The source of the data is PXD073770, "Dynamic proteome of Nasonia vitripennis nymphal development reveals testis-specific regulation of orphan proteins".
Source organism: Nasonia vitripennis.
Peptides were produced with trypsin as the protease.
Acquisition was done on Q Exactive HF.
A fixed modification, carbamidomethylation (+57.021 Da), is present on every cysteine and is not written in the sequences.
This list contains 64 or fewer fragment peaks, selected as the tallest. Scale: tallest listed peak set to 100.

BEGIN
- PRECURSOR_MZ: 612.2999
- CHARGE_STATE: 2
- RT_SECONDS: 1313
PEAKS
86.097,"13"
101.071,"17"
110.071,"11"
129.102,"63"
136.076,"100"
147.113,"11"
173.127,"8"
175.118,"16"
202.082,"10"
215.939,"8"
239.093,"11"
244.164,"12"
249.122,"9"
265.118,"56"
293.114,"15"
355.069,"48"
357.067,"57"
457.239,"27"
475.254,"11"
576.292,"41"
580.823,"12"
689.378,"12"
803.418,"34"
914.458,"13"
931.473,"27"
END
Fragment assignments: 147.113 = y1 +K, 475.254 = y4 +EQA, 576.292 = y5 +T, 689.378 = y6 +L, 803.418 = y7 +N, 931.473 = y8 +Q, 293.114 = b2 +YE, 129.102 = y1-H2O, 457.239 = y4-H2O, 914.458 = y8-NH3, 265.118 = a2, 86.097 = L/I immonium, 101.071 = Q immonium, 136.076 = Y immonium
Suggested sequence: YEQNLTEQAK (near certain)
PTMs: none | Molecular formula: C52H82N14O20 | Theoretical neutral mass: 1222.5830 Da | Mass error: +1.9 ppm | Bonds covered: 6 of 9 | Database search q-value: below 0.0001